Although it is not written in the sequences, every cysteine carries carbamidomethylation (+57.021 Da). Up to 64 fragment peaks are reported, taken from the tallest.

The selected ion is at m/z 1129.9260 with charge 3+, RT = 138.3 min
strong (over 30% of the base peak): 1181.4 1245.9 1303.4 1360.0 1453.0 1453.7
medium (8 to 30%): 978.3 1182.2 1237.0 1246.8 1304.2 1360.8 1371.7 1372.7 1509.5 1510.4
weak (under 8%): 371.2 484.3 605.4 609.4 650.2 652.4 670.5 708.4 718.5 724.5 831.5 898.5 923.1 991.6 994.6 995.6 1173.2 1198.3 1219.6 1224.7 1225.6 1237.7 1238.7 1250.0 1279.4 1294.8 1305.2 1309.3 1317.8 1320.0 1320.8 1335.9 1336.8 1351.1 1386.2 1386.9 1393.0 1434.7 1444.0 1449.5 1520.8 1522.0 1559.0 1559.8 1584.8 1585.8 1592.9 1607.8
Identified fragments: y6 = 605.4; y7 +L = 718.5; y8 +I = 831.5; y9 +Y = 994.6; y11 +DD = 1224.7; y12 +F = 1371.7; y14 +NV = 1584.8; y17^2 +RVD = 978.3; y21^2 = 1181.4; y22^2 +E = 1245.9; y23^2 +D = 1303.4; y24^2 +I = 1360.0; y25^2 +W = 1453.0; y26^2 +I = 1509.5; y27^2 +V = 1559.0; b4 = 371.2; b5 +I = 484.3; b6 +W = 670.5; b8 +ID = 898.5; b22^2 = 1279.4; b23^2 +I = 1335.9; b25^2 +LN = 1449.5; b28^2 +SSI = 1592.9; y13-NH3 = 1453.7; y22-H2O^2 = 1237.0; b11-H2O = 1219.6; y9+i = 995.6; y12+i = 1372.7; y14+i = 1585.8
Best candidate: SSPVIWIDEPLPVRVDNVFDDYILNSSIGK
Probability: 0.99
Also possible: none close
Molecular formula: C155H239N37O48 | Calculated monoisotopic mass: 3386.7398 Da | Bond coverage: 17 of 29 | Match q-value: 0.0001

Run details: Whole cell extracts or sucrose-gradient fractions digested with LysC/trypsin (iST PreOmics kit); nano-LC C18 with DMSO/formic acid gradients; data-dependent positive mode on Q Exactive (HCD) or LTQ Orbitrap Velos (CID); MaxQuant label-free quantification. The sample: organism: Bdellovibrio bacteriovorus; material: cells; extract: sucrose gradient top fraction (soluble cytosolic proteins); method: LTQ Orbitrap Velos, CID, 120 min stepped gradient. Proteolysis: trypsin. Peptides were fragmented with CID. Expect fragment mass errors of up to 0.5 m/z.